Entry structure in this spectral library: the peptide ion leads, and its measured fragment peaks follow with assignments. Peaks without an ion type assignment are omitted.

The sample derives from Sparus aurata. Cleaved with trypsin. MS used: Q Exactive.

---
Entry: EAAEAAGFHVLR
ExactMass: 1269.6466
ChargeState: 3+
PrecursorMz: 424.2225
masses: [102.055,110.071,115.086,120.080,143.080,173.091,175.118,183.075,200.101,201.085,237.133,254.111,262.667,272.122,288.201,336.200,364.711,387.268,400.229,435.747,491.264,524.326,671.393,728.414,799.451,870.487]
heights: [90,77,45,78,31,100,69,36,10,95,12,19,64,23,41,24,51,50,69,62,59,69,14,54,34,20]
label: ["a1","imm. H","int AA-CO","imm. F","int AA","a2","y1","b2-H2O","int AAG","b2","int HV","b3-H2O","y4++","b3","y2","y5++","y6++","y3","y7++","y8++","y9-H2O++","y4","y5","y6","y7","y8"]
Reliability: confident

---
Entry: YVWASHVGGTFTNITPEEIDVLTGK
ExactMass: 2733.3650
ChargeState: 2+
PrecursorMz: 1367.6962
masses: [204.133,227.101,305.180,356.143,418.263,449.214,469.226,517.331,520.252,584.252,632.357,683.317,716.349,726.330,744.342,745.442,843.409,874.483,900.433,957.451,1064.549,1065.045,1100.577,1201.624,1359.176,1428.750,1533.740,1534.745,1616.771,1617.774,1634.787,1635.789,1891.946,2218.024,2219.039]
heights: [41,25,80,40,70,20,20,51,20,77,35,24,33,40,58,17,97,15,19,15,16,28,100,49,30,14,57,79,33,48,55,74,53,16,27]
label: ["y2","int PE","y3","int PEE","y4","b3","int PEEI","y5","b4","int PEEID","y6","int PEEIDV","a6","b6-H2O","b6","y7","b7","y8","b8","b9","y20++","y20++ iso1","y10","y11","p-NH3++","y13","b14","b14 iso1","b15-H2O","b15-H2O iso1","b15","b15 iso1","y18","b20","b20 iso1"]
Reliability: confident

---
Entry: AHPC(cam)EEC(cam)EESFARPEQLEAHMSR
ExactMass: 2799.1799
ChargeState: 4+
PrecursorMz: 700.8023
masses: [209.102,265.627,387.131,393.189,516.172,530.248,601.283,648.775,649.025,649.275,712.853,713.356,724.263,730.325,786.386,829.902,864.697,894.423,894.926,958.944,959.445,1038.959,1103.488,1159.484,1168.002,1197.562,1248.017,1248.517]
heights: [100,8,15,12,11,14,18,9,13,9,9,9,8,12,13,36,45,19,25,11,16,21,14,8,21,9,15,25]
label: ["b2","y4++","int PC(cam)E","y3","int PC(cam)EE","y4","y5","y21++++","y21++++ iso1","y21++++ iso2","y12++","y12++ iso1","b6","y6","y13++","y14++","y21+++","y15++","y15++ iso1","y16++","y16++ iso1","y17++","y18++","y19-NH3++","y19++","y10","y20++","y20++ iso1"]
Reliability: confident

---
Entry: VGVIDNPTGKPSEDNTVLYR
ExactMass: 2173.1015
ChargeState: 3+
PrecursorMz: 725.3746
masses: [157.096,171.112,173.127,175.118,185.091,185.164,186.123,199.107,201.122,212.102,213.159,229.117,230.076,256.128,256.164,287.170,343.160,384.222,451.265,550.332,597.290,765.423,779.894,788.898,789.399,845.920,880.449,903.432,959.973,1009.493,1038.018,1096.520,1175.563,1193.574,1378.685]
heights: [21,9,5,15,9,11,19,8,8,6,7,8,6,6,29,5,6,20,9,5,9,11,6,24,30,15,8,19,17,5,9,9,8,100,8]
label: ["b2","int PT-CO","int TV-CO","y1","int PS","int VI-CO","int GK","int PT","int TV","int NP","int VI","int ID","int DN","int PTG","b3","int TGK","int IDN","int PTGK","y3","y4","y10++","y6","y14-H2O++","y14++","y14++ iso1","y15++","y7","y16++","y17++","y8","y19++","y9","y10-H2O","y10","y12"]
Reliability: confident